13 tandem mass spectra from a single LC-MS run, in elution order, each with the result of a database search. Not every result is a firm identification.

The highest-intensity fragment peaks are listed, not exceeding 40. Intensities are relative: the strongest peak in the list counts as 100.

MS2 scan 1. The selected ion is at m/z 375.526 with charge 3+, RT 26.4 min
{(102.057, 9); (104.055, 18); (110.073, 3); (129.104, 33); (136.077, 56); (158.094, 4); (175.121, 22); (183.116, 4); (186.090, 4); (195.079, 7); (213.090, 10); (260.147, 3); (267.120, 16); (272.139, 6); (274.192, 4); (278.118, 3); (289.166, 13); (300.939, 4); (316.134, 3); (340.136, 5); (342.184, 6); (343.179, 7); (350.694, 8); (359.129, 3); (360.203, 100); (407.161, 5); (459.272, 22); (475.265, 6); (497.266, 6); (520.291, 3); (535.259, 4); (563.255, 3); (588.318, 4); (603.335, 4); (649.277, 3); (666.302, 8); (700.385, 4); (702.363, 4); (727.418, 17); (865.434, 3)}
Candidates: {"MKYNEVANR": 0.99}
Formula: C47H77N15O15S | Backbone bonds with an ion: 8 of 8 | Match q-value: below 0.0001 | Neutral mass: 1123.556 Da | Order not shown by the fragments: none
Fragment ions: immonium E = 102.057, immonium M = 104.055, immonium Y = 136.077, y1-NH3 = 158.094, y1 = 175.121, int(AN) = 186.090, b2 = 260.147, y2-NH3 = 272.139, int(YN) = 278.118, y2 = 289.166, y3-NH3 = 343.179, y3 = 360.203, int(YNE) = 407.161, y4 = 459.272, y8++ = 497.266, int(KYNE) = 535.259, y5 = 588.318, b5-NH3 = 649.277, b5 = 666.302, y6 = 702.363, y7 = 865.434

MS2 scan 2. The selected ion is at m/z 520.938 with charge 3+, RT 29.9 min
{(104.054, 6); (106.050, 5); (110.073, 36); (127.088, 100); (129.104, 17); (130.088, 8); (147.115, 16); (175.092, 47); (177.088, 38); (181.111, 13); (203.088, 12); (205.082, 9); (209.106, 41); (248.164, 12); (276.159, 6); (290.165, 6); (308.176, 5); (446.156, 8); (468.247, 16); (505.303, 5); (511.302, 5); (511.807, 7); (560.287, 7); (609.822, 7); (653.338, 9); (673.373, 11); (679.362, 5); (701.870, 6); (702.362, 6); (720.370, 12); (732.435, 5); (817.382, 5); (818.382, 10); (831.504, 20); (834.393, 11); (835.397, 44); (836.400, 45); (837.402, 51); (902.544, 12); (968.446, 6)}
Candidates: {"ASPSSFASSDAHLRK": 0.90}
Formula: C66H105N21O23 | Backbone bonds with an ion: 4 of 14 | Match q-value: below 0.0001 | Neutral mass: 1559.792 Da | Order not shown by the fragments: A1-S2, S5-R14
Fragment ions: immonium H = 110.073, y1-H2O = 129.104, y1-NH3 = 130.088, y1 = 147.115, y11++ = 609.822, y12++ = 653.338, y13++ = 701.870

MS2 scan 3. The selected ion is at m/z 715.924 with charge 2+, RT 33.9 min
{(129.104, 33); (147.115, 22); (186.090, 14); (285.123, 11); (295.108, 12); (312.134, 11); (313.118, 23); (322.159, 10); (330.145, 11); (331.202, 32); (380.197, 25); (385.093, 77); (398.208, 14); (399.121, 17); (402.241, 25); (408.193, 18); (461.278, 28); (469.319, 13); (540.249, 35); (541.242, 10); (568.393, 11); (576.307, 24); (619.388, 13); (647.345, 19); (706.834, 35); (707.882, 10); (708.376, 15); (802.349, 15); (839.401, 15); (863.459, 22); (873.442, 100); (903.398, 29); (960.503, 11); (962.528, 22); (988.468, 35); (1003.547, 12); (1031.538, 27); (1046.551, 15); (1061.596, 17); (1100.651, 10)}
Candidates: {"KAGLVVGTVSSTPSK": 0.90}
Formula: C62H111N17O21 | Backbone bonds with an ion: 5 of 14 | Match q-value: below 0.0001 | Neutral mass: 1429.833 Da | Order not shown by the fragments: K1-L4, G7-T12, P13-S14
Fragment ions: y1-H2O = 129.104, y1 = 147.115, y3 = 331.202, b5 = 469.319, b6 = 568.393, y9 = 863.459, y10 = 962.528, y11 = 1061.596, b12 = 1100.651

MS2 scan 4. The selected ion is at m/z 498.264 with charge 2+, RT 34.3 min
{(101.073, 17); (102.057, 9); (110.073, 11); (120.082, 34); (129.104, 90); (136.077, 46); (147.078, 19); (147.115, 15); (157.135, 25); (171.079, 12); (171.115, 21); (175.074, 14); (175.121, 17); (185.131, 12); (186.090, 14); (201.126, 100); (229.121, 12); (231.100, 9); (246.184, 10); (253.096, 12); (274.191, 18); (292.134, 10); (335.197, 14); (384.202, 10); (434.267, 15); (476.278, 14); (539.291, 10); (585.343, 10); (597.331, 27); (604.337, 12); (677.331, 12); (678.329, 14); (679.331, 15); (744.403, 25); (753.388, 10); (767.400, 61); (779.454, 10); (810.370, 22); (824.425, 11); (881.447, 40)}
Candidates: {"DIYQTEVK": 0.98}
Formula: C44H70N10O16 | Backbone bonds with an ion: 5 of 7 | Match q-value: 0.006 | Neutral mass: 994.513 Da | Order not shown by the fragments: D1-I2, T5-E6
Fragment ions: immonium Q = 101.073, immonium E = 102.057, y1-H2O = 129.104, immonium Y = 136.077, y1 = 147.115, a2 = 201.126, b2 = 229.121, y2 = 246.184, y6++ = 384.202, y4 = 476.278, y5 = 604.337, y6 = 767.400
Looks chimeric with: IGADVTQYK [z=2] - b2 = 171.115, y4 = 539.291, y6 = 753.388, y7 = 824.425, y8 = 881.447

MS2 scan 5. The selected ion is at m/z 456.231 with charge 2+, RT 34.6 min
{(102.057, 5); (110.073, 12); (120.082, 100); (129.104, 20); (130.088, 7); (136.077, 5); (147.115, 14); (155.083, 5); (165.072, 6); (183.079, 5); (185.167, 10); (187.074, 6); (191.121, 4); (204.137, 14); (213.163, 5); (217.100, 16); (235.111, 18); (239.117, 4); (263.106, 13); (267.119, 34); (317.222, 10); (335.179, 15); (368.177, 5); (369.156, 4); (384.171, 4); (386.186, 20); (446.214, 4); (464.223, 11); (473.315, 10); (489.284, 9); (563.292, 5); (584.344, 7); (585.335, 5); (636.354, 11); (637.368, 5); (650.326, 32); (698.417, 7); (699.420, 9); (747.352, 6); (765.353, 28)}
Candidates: {"M(ox)QFSINR": 0.90}
Formula: C38H62N12O12S | Backbone bonds with an ion: 2 of 6 | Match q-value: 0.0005 | Neutral mass: 910.447 Da | Order not shown by the fragments: M1-Q2, S4-R7
Fragment ions: immonium F = 120.082, y4 = 489.284, y5 = 636.354

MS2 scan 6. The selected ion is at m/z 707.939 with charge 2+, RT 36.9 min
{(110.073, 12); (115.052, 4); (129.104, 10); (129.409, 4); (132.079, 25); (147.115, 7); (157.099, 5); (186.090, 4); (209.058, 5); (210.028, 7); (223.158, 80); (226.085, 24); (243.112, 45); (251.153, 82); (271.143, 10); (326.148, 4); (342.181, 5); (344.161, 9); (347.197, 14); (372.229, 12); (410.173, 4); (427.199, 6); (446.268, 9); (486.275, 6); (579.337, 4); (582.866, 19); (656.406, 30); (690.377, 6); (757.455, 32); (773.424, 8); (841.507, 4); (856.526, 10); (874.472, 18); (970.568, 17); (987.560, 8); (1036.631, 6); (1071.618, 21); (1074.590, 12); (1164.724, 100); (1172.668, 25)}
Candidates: {"HIPLIAQRPIEK": 0.60}
Neutral mass: 1413.863 Da
Fragment ions: immonium H = 110.073, y1-H2O = 129.104, y1 = 147.115, a2 = 223.158, b2 = 251.153, y10++ = 582.866, y10 = 1164.724

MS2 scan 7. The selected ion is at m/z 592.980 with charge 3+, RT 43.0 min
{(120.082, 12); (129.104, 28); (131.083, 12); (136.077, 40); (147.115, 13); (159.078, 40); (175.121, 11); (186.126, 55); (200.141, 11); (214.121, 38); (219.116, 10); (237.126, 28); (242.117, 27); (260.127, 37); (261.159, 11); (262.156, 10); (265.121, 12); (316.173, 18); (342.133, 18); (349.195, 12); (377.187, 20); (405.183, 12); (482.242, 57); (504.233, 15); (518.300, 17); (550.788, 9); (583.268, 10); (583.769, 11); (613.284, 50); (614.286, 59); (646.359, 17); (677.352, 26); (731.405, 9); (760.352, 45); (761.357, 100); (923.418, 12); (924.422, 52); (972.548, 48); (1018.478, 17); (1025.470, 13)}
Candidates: {"KAQFMAPEDIQSAVNK": 0.90}
Formula: C77H125N21O25S | Backbone bonds with an ion: 7 of 15 | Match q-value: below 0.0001 | Neutral mass: 1775.918 Da | Order not shown by the fragments: K1-A2, Q3-A6, P7-D9, S12-V14
Fragment ions: immonium F = 120.082, y1-H2O = 129.104, y2++ = 131.083, y1 = 147.115, b2 = 200.141, y2 = 261.159, y5 = 518.300, y10++ = 550.788, y6 = 646.359, b6 = 677.352, b9 = 1018.478
Looks chimeric with: TGTYFMGYSR [z=2] - b2 = 159.078, y1 = 175.121, b3 = 260.127, y2 = 262.156, y4 = 482.242, y5 = 613.284, y6 = 760.352, y7 = 923.418

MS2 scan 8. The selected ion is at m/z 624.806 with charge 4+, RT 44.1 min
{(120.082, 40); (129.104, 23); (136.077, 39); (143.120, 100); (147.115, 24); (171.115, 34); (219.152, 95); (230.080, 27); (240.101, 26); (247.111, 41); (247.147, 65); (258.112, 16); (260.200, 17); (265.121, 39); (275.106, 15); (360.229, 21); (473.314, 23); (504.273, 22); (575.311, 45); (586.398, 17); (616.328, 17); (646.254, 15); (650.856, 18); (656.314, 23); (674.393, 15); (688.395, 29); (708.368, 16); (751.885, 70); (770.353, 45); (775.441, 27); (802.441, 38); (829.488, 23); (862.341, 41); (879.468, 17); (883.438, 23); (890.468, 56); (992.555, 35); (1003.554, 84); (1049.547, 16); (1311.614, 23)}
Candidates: {"AVDNASIDGDKVPEAMIDEDVHR": 0.60}
Neutral mass: 2495.195 Da
Fragment ions: a2 = 143.120, b2 = 171.115, y11++ = 656.314, y6 = 770.353, y7 = 883.438, y11 = 1311.614
Looks chimeric with: EQYNEILAAAK [z=2] - y1 = 147.115, b2 = 258.112, y4 = 360.229, y5 = 473.314, y6 = 586.398, y8 = 829.488, y9 = 992.555

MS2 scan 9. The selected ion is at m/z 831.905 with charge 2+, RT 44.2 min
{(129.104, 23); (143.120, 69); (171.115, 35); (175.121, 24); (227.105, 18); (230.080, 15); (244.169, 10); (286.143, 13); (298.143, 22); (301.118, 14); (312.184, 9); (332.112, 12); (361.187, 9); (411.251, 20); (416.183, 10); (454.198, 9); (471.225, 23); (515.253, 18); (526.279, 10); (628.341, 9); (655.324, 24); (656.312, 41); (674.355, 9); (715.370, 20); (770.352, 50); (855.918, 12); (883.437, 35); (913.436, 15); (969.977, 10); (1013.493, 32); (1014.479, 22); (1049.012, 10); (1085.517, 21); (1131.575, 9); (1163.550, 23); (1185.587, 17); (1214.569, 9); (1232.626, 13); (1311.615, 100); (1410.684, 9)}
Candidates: {"ESDVTNTELAEIGER": 0.90}
Formula: C67H111N19O30 | Backbone bonds with an ion: 6 of 14 | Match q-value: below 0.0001 | Neutral mass: 1661.795 Da | Order not shown by the fragments: E1-D3, N6-L9, A10-I12, G13-E14
Fragment ions: y1 = 175.121, b3 = 332.112, y3 = 361.187, y6 = 674.355, y10 = 1131.575, y11 = 1232.626
Looks chimeric with: AVDNASIDGDKVPEAMIDEDVHR [z=3] - b2 = 171.115, b3 = 286.143, y3 = 411.251, b5 = 471.225, y4 = 526.279, y5 = 655.324, y6 = 770.352, y7 = 883.437, y8 = 1014.479, y9 = 1085.517, b12 = 1185.587, y10 = 1214.569, y11 = 1311.615, y12 = 1410.684

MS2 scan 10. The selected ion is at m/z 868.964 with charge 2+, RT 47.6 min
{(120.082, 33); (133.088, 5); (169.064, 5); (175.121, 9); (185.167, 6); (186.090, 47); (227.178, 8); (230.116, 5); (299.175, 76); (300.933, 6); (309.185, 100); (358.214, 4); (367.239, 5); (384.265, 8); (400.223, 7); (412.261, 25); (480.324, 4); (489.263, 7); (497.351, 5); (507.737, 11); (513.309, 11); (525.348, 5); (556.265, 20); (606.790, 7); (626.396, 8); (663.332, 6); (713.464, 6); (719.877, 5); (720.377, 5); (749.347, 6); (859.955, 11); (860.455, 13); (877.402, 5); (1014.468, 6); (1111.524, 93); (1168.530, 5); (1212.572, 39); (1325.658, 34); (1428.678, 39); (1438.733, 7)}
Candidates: {"GQLILTPHQMEWQR": 0.99}
Formula: C77H121N23O21S | Backbone bonds with an ion: 10 of 13 | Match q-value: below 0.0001 | Neutral mass: 1735.913 Da | Order not shown by the fragments: G1-Q2, M10-E11, W12-Q13
Fragment ions: b2-NH3 = 169.064, y1 = 175.121, b2 = 186.090, int(LI) = 227.178, b3 = 299.175, a4 = 384.265, b4 = 412.261, y3 = 489.263, a5 = 497.351, y7++ = 507.737, b5 = 525.348, y8++ = 556.265, y9++ = 606.790, b6 = 626.396, y10++ = 663.332, y11++ = 719.877, y11++ isotope = 720.377, y5 = 749.347, prec-H2O++ = 859.955, prec-H2O++ isotope = 860.455, y6 = 877.402, y7 = 1014.468, y8 = 1111.524, y9 = 1212.572, y10 = 1325.658, y11 = 1438.733

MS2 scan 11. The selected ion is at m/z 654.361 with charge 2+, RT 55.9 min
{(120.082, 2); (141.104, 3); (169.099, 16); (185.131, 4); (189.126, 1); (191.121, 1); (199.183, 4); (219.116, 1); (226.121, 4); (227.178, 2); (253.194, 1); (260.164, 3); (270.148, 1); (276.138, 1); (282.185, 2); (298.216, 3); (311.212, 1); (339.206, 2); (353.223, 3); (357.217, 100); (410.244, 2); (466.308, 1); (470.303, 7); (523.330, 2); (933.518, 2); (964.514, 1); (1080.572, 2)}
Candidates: {"FAGVGDMIVATVK": 0.90}
Formula: C59H98N14O17S | Backbone bonds with an ion: 3 of 12 | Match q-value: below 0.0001 | Neutral mass: 1306.707 Da | Order not shown by the fragments: F1-A2, G5-K13
Fragment ions: immonium F = 120.082, a2 = 191.121, b2 = 219.116, b3 = 276.138, y9 = 933.518

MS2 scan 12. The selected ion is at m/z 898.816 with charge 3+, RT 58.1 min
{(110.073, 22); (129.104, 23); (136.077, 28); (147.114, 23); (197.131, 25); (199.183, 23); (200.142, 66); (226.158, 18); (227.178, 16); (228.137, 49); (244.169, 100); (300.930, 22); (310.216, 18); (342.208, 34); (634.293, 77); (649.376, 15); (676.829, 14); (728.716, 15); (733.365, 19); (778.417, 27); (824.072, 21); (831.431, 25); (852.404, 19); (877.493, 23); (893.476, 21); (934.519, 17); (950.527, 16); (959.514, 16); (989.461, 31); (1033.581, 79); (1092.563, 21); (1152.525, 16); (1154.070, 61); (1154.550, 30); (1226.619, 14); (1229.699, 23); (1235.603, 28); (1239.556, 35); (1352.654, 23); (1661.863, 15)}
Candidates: {"IIDVAHEVGVPVILSYHDFNMTPK": 0.99}
Formula: C124H192N30O35S | Backbone bonds with an ion: 15 of 23 | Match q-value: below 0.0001 | Neutral mass: 2693.426 Da | Order not shown by the fragments: V4-H6, P11-V12, D18-T22
Fragment ions: immonium H = 110.073, y1-H2O = 129.104, immonium Y = 136.077, y1 = 147.114, int(VP) = 197.131, a2 = 199.183, y2-H2O = 226.158, b2 = 227.178, y2 = 244.169, int(PVI) = 310.216, b3 = 342.208, b6 = 649.376, y11++ = 676.829, y12++ = 733.365, b7 = 778.417, y14++ = 831.431, y7 = 852.404, b8 = 877.493, b9 = 934.519, y8 = 989.461, b10 = 1033.581, y9 = 1152.525, b12 = 1229.699, y10 = 1239.556, y11 = 1352.654, y14 = 1661.863

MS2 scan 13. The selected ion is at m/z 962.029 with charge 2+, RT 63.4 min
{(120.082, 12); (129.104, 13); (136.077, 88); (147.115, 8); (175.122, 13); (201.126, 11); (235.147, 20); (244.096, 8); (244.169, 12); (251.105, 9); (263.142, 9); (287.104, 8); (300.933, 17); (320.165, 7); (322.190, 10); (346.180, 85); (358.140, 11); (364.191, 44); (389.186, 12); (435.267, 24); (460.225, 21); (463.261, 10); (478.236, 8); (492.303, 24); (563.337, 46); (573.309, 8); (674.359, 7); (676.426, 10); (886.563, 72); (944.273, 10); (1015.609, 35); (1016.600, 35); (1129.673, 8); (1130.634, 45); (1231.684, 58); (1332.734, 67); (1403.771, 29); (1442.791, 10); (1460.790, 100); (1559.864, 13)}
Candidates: {"LSYVGATTDEPLIAGLFR": 0.99}
Formula: C88H139N21O27 | Backbone bonds with an ion: 14 of 17 | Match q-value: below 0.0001 | Neutral mass: 1922.043 Da | Order not shown by the fragments: L1-S2, P11-L12, G15-L16
Fragment ions: immonium F = 120.082, immonium Y = 136.077, y1 = 175.122, b2 = 201.126, int(YV-CO) = 235.147, int(SY) = 251.105, int(YV) = 263.142, int(YVG) = 320.165, y2 = 322.190, b3-H2O = 346.180, b3 = 364.191, a4 = 435.267, b4 = 463.261, y4 = 492.303, y5 = 563.337, b6-H2O = 573.309, b7-H2O = 674.359, y6 = 676.426, y8 = 886.563, y9 = 1015.609, y10 = 1130.634, y11 = 1231.684, y12 = 1332.734, y13 = 1403.771, y14-H2O = 1442.791, y14 = 1460.790, y15 = 1559.864

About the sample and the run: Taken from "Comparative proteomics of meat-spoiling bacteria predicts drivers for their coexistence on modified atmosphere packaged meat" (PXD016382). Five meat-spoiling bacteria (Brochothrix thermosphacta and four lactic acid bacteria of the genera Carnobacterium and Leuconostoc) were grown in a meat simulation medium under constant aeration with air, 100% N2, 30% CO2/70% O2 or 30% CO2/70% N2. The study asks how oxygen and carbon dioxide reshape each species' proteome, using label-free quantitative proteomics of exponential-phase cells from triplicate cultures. Conditions of this sample: material: bacterial cells; medium: meat simulation medium; time: exponential growth phase. Proteins were cut into peptides with trypsin. Instrument: Q Exactive HF-X; fragmentation: HCD.